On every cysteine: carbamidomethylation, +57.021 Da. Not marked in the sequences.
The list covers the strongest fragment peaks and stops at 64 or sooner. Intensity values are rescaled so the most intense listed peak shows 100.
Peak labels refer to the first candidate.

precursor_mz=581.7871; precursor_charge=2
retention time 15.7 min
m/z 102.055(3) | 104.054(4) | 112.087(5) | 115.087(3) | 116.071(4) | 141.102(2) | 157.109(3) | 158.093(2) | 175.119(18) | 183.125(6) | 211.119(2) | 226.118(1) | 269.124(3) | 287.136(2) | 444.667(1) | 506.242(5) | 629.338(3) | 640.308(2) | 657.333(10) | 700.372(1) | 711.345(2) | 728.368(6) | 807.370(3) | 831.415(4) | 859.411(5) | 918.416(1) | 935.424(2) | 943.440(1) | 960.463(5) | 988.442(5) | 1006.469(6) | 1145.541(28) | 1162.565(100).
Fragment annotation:
102.06 immonium E
104.05 immonium M
112.09 immonium R-NH3
157.11 y1-H2O
158.09 y1-NH3
175.12 y1
211.12 b2-NH3
287.14 y2-NH3
506.24 y4
629.34 a6
640.31 b6-NH3
657.33 b6
700.37 a7
711.35 b7-NH3
728.37 b7
807.37 y7
831.42 a8
859.41 b8
935.42 y8
960.46 a9
988.44 b9
1006.47 y9
1162.57 precursor
Possible identities:
1. RAQATEAMER (confidence 0.99)
Modified residues: none | Theoretical neutral mass: 1161.5561 Da | Precursor mass error: +3.1 ppm | Intensity explained: 80% | Bonds covered: 7 of 9 | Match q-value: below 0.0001 | Protein: Treponemal membrane protein A (HMPREF9195_01440, A0AA87NPU8) | Protein positions: 257-266 | Neutral mass: 1161.560 Da | Residues whose order the peaks leave open: A4-E6

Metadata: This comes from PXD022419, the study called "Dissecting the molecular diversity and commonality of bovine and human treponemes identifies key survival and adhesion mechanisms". Experimental condition: material: cell pellet. Peptides were produced with trypsin as the protease. Measured on Q Exactive.